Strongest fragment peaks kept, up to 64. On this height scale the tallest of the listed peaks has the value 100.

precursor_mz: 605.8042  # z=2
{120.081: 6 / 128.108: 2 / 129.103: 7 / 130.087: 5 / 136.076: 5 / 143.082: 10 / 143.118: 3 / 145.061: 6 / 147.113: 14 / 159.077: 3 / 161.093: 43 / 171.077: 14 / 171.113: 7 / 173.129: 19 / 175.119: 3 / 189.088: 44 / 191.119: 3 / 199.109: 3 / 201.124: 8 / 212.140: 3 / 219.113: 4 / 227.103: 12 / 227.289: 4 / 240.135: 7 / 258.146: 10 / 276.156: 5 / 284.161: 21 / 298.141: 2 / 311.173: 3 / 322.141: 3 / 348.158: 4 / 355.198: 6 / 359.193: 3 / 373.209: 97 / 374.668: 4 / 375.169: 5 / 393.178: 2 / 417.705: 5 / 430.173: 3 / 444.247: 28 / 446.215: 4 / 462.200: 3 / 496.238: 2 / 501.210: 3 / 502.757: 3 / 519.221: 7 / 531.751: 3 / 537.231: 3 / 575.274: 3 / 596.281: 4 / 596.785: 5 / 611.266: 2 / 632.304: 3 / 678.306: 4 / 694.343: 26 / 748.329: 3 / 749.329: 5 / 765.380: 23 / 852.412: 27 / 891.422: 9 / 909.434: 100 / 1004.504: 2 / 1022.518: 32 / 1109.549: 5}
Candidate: TSLGSASYAPEK
Probability: 90%
Alternative assignments: nothing close
Formula: C52H83N13O20 | Monoisotopic mass: 1209.5877 Da | Mass error: +5.0 ppm | Intensity explained: 85% | Bond coverage: 10 of 11 | Observed mass: 1209.594 Da
What each peak is: y1+ = 147.113, y2+ = 276.156, y3+ = 373.209, y4+ = 444.247, y6+ = 694.343, y7+ = 765.380, y8+ = 852.412, y9+ = 909.434, y10+ = 1022.518, y11+ = 1109.549, b2+ = 189.088, b4+ = 359.193, y1-H2O+ = 129.103, y1-NH3+ = 130.087, y2-H2O+ = 258.146, y3-H2O+ = 355.198, y8-H2O++ = 417.705, y9-H2O+ = 891.422, y9-H2O++ = 446.215, y10-H2O+ = 1004.504, y10-H2O++ = 502.757, b2-H2O+ = 171.077, b3-H2O+ = 284.161, a2+ = 161.093, internal LG-CO = 143.118, internal GS = 145.061, internal SA = 159.077, internal LG = 171.113, internal SL-CO = 173.129, internal PE-CO = 199.109, internal SL = 201.124, internal PE = 227.103, internal APE = 298.141, internal ASY = 322.141, internal ASYA = 393.178, imm. Y = 136.076

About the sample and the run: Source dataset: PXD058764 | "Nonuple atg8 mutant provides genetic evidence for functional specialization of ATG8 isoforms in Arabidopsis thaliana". The material is from Arabidopsis thaliana. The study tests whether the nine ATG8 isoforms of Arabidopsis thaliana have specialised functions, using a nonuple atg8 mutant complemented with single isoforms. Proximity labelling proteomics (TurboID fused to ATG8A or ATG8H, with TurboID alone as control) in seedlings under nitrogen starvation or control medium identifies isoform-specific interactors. The sample: strain: Col-0; material: seedlings, 7-day-old; extract: streptavidin pull-down of biotinylated proteins, on-bead trypsin digest. Proteins were digested with trypsin. Which instrument and fragmentation? Orbitrap Exploris 480 and HCD.